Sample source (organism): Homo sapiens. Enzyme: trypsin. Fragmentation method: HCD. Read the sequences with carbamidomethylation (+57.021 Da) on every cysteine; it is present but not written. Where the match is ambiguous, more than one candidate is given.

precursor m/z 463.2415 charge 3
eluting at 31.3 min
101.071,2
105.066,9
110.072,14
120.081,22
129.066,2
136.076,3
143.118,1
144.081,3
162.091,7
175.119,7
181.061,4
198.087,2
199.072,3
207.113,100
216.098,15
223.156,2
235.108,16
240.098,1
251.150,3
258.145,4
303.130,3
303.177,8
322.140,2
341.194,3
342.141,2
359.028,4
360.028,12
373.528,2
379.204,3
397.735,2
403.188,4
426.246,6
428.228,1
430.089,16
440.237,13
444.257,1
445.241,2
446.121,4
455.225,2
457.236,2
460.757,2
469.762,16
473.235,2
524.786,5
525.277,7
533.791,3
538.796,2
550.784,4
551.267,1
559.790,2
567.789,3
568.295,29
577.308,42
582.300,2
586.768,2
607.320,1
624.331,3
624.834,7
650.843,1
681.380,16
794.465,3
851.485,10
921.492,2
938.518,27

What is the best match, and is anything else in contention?
* SFSQSGLIQHQR (prob. 0.99)

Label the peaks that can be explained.
101.07 Q immonium, 110.07 H immonium, 120.08 F immonium, 175.12 y1, 198.09 int. SQ-H2O, 207.11 a2, 216.10 int. SQ, 235.11 b2, 258.15 int. SGL, 303.13 int. SQS, 303.18 y2, 322.14 b3, 341.19 y5²⁺, 397.74 y6²⁺, 426.25 y7²⁺, 440.24 y3, 457.24 precursor-H2O³⁺, 460.76 y8-H2O²⁺, 469.76 y8²⁺, 524.79 y9-H2O²⁺, 525.28 y9-NH3²⁺, 533.79 y9²⁺, 551.27 y4-NH3, 568.30 y4, 577.31 y10²⁺, 650.84 y11²⁺, 681.38 y5, 794.47 y6, 851.49 y7, 921.49 y8-NH3, 938.52 y8

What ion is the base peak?
Ion: a2. m/z: 207.113. Corresponds to the first 2 residues (SF), charge 1+, minus CO.